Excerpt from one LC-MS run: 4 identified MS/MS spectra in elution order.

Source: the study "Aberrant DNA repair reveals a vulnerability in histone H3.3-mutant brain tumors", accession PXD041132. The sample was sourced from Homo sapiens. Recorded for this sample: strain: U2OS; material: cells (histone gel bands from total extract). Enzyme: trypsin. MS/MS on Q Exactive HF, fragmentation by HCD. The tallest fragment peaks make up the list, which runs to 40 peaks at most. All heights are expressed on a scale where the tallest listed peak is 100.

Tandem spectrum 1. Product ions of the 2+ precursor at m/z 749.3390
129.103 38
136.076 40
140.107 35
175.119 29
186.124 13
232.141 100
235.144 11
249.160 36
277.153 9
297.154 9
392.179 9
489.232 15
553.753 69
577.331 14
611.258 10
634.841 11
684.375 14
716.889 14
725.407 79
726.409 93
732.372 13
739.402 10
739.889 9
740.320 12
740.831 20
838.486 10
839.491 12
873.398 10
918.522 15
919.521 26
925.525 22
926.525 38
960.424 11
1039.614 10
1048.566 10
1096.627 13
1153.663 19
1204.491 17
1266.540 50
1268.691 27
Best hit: YLDESSGGWRDGR
Confidence in the match: 85%
Alternative assignments: anything else (15%)
Labelled peaks:
129.103 38 unassigned
136.076 40 imm Y
140.107 35 unassigned
175.119 29 y1+
186.124 13 unassigned
232.141 100 y2+
235.144 11 unassigned
249.160 36 a2+
277.153 9 b2+
297.154 9 unassigned
392.179 9 b3+
489.232 15 y9++
553.753 69 y10++
577.331 14 unassigned
611.258 10 unassigned
634.841 11 unassigned
684.375 14 unassigned
716.889 14 unassigned
725.407 79 unassigned
726.409 93 unassigned
732.372 13 unassigned
739.402 10 unassigned
739.889 9 unassigned
740.320 12 unassigned
740.831 20 parent-NH3++
838.486 10 unassigned
839.491 12 unassigned
873.398 10 y8-NH3+
918.522 15 unassigned
919.521 26 unassigned
925.525 22 unassigned
926.525 38 unassigned
960.424 11 y9-NH3+
1039.614 10 unassigned
1048.566 10 unassigned
1096.627 13 unassigned
1153.663 19 unassigned
1204.491 17 y11-NH3+
1266.540 50 b11+
1268.691 27 unassigned

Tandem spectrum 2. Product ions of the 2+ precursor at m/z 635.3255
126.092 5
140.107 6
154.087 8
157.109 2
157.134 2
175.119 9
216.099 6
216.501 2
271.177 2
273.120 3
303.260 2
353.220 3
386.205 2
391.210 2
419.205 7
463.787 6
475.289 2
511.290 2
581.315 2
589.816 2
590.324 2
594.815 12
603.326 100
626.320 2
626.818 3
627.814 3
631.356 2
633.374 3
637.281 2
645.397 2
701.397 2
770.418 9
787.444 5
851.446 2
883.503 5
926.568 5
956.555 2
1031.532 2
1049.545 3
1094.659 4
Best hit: RFDAM(ox)PFTLR
Confidence in the match: 90%
Labelled peaks:
126.092 5 unassigned
140.107 6 unassigned
154.087 8 unassigned
157.109 2 y1-H2O+
157.134 2 unassigned
175.119 9 y1+
216.099 6 unassigned
216.501 2 unassigned
271.177 2 y2-NH3+
273.120 3 unassigned
303.260 2 unassigned
353.220 3 unassigned
386.205 2 unassigned
391.210 2 a3+
419.205 7 b3+
463.787 6 unassigned
475.289 2 unassigned
511.290 2 unassigned
581.315 2 unassigned
589.816 2 unassigned
590.324 2 unassigned
594.815 12 unassigned
603.326 100 parent-CH4SO++
626.320 2 parent-H2O++
626.818 3 parent-NH3++
627.814 3 unassigned
631.356 2 unassigned
633.374 3 y5+
637.281 2 b5+
645.397 2 unassigned
701.397 2 unassigned
770.418 9 unassigned
787.444 5 y7-CH4SO+
851.446 2 y7+
883.503 5 unassigned
926.568 5 unassigned
956.555 2 unassigned
1031.532 2 b9-CH4SO+
1049.545 3 y9-CH4SO+
1094.659 4 unassigned

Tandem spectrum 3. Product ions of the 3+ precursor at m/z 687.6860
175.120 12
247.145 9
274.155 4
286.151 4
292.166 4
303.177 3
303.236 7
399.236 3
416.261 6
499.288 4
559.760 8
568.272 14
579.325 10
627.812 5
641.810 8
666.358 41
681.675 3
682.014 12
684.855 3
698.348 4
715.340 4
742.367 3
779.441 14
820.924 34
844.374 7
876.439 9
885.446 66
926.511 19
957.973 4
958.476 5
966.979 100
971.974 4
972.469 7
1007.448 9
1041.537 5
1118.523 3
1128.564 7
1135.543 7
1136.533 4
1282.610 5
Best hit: KYEGGRELSDFISYLQR
Confidence in the match: 99%
Labelled peaks:
175.120 12 y1+
247.145 9 unassigned
274.155 4 b2-H2O+
286.151 4 y2-NH3+
292.166 4 b2+
303.177 3 y2+
303.236 7 unassigned
399.236 3 y3-NH3+
416.261 6 y3+
499.288 4 unassigned
559.760 8 b10-NH3++
568.272 14 b10++
579.325 10 y4+
627.812 5 unassigned
641.810 8 b11++
666.358 41 y5+
681.675 3 parent-H2O+++
682.014 12 parent-NH3+++
684.855 3 unassigned
698.348 4 b12++
715.340 4 unassigned
742.367 3 unassigned
779.441 14 y6+
820.924 34 y14++
844.374 7 unassigned
876.439 9 y15-H2O++
885.446 66 y15++
926.511 19 y7+
957.973 4 y16-H2O++
958.476 5 y16-NH3++
966.979 100 y16++
971.974 4 unassigned
972.469 7 unassigned
1007.448 9 unassigned
1041.537 5 y8+
1118.523 3 b10-NH3+
1128.564 7 y9+
1135.543 7 b10+
1136.533 4 unassigned
1282.610 5 b11+

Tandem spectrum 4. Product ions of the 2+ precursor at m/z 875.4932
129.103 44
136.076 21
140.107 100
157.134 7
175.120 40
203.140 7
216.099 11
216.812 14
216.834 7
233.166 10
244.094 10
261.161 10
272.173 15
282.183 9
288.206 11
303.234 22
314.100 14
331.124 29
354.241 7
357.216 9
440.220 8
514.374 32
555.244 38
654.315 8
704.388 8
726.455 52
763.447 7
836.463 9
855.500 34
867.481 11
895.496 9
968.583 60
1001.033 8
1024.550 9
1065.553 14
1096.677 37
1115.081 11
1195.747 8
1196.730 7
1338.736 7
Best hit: (pyro)-QISQDVKLEPDILLR
Confidence in the match: 99%
Labelled peaks:
129.103 44 unassigned
136.076 21 unassigned
140.107 100 unassigned
157.134 7 unassigned
175.120 40 y1+
203.140 7 unassigned
216.099 11 SQ internal
216.812 14 unassigned
216.834 7 unassigned
233.166 10 unassigned
244.094 10 QD internal
261.161 10 unassigned
272.173 15 unassigned
282.183 9 unassigned
288.206 11 y2+
303.234 22 unassigned
314.100 14 unassigned
331.124 29 SQD internal
354.241 7 unassigned
357.216 9 unassigned
440.220 8 b4+
514.374 32 y4+
555.244 38 b5+
654.315 8 b6+
704.388 8 unassigned
726.455 52 y6+
763.447 7 y13++
836.463 9 unassigned
855.500 34 y7+
867.481 11 unassigned
895.496 9 b8+
968.583 60 y8+
1001.033 8 unassigned
1024.550 9 b9+
1065.553 14 unassigned
1096.677 37 y9+
1115.081 11 unassigned
1195.747 8 y10+
1196.730 7 unassigned
1338.736 7 unassigned